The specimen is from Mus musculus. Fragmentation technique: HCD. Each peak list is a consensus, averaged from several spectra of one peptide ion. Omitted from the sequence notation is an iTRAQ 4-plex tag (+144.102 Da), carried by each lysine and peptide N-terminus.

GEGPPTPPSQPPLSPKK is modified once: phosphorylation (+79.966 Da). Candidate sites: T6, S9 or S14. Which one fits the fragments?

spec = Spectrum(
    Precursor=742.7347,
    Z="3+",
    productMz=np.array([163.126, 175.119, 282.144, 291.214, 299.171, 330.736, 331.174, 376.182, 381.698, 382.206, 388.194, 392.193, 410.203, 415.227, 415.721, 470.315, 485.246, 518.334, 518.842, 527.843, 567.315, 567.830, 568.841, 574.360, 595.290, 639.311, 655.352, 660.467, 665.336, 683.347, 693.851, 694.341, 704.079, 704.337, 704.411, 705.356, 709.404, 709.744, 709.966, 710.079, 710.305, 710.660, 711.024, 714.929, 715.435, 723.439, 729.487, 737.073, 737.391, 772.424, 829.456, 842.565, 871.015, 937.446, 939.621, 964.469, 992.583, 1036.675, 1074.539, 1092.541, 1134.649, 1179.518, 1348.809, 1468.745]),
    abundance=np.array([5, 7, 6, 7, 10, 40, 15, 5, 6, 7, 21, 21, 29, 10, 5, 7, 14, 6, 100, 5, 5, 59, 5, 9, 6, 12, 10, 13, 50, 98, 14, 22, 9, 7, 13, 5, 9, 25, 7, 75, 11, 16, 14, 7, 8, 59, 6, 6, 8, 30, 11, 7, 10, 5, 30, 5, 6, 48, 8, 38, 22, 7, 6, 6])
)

Modification at S14 explains y_7++ at 567.830, b_10 at 1092.541 and y_7 at 1134.649; modification at S9 does not. S14, not T6, is consistent with y_7++ at 567.830, b_6 at 683.347 and b_10 at 1092.541. The modification sits at S14, so the peptide is GEGPPTPPSQPPLS[+79.9663]PKK.

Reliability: 0.99
Explained peaks:
internal-PPS	282.144
y_1	291.214
y_3++	330.736
b_2	331.174
b_3	388.194
internal-PPSQ	410.203
y_6-H3PO4++	470.315
b_4	485.246
y_7-H3PO4++	518.842
y_7++	567.830
a_6	655.352
y_3	660.467
b_6-H2O	665.336
b_6	683.347
precursor-H3PO4+++	710.079
y_11-H3PO4++	723.439
y_4-H3PO4	729.487
y_11++	772.424
y_5-H3PO4	842.565
y_14-H3PO4++	871.015
y_6-H3PO4	939.621
y_7-H3PO4	1036.675
b_10-H2O	1074.539
b_10	1092.541
y_7	1134.649
y_10-H3PO4	1348.809
b_14-H3PO4	1468.745